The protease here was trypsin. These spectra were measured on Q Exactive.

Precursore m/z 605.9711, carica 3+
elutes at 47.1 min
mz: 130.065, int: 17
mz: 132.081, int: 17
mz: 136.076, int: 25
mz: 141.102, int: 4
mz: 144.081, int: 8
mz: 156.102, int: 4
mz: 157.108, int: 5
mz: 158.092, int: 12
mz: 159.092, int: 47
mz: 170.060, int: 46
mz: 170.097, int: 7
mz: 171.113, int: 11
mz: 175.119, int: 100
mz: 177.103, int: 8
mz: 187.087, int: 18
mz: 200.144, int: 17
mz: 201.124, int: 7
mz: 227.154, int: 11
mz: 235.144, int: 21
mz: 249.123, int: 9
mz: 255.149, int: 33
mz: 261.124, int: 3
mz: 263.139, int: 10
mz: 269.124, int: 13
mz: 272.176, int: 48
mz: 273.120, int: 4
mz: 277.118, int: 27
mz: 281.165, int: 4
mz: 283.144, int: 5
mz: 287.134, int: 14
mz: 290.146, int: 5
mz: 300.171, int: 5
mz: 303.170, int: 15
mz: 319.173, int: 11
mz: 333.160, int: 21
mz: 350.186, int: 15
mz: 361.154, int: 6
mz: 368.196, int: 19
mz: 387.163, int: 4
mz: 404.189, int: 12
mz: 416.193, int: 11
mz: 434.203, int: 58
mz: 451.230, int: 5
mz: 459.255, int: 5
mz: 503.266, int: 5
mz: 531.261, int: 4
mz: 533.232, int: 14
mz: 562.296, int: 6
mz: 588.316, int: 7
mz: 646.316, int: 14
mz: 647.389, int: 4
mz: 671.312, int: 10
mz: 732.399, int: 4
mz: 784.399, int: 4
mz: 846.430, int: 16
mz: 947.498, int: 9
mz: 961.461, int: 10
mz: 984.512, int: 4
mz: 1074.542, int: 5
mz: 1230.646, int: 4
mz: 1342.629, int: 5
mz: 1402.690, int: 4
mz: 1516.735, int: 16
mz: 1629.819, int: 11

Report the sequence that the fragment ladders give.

Charge 3+ and m/z 605.9711 put the neutral mass of the precursor at 1814.891 Da.

y series read C-terminus first; origin at water plus a proton (19.018):
y1 175.119: +156.101 = R
y2 290.146: +115.027 = D
y3 404.189: +114.043 = N
y4 533.232: +129.043 = E
y5 646.316: +113.084 = L/I
y7 846.430: +200.114 = a mass that would fit L/I + S, or T + V
y8 961.461: +115.031 = D
y9 1074.542: +113.081 = L/I
y10 1230.646: +156.104 = R
y12 1402.690: +172.044 = a mass that would fit D + G
y13 1516.735: +114.045 = N
y14 1629.819: +113.084 = L/I
The whole peptide (MH+) lies 186.08 above the last y ion, matching W

Together the steps give WLN[172.044]RLD[200.114]LENDR, with each open stretch written as its mass. L stands for leucine or isoleucine, which have the same mass.

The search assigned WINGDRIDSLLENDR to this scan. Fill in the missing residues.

172.044 = GD (calculated 172.048)
200.114 = SL (calculated 200.116)
The whole peptide comes to 1814.891 Da, against 1814.891 measured.

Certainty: very high, 99%
Fragment matches: 157.108 (y1-18); 158.092 (y1-17); 159.092 (imm. W); 175.119 (y1); 272.176 (a2); 273.120 (y2-17); 290.146 (y2); 300.171 (b2); 387.163 (y3-17); 404.189 (y3); 533.232 (y4); 646.316 (y5); 846.430 (y7); 961.461 (y8); 1074.542 (y9); 1230.646 (y10); 1402.690 (y12); 1516.735 (y13); 1629.819 (y14)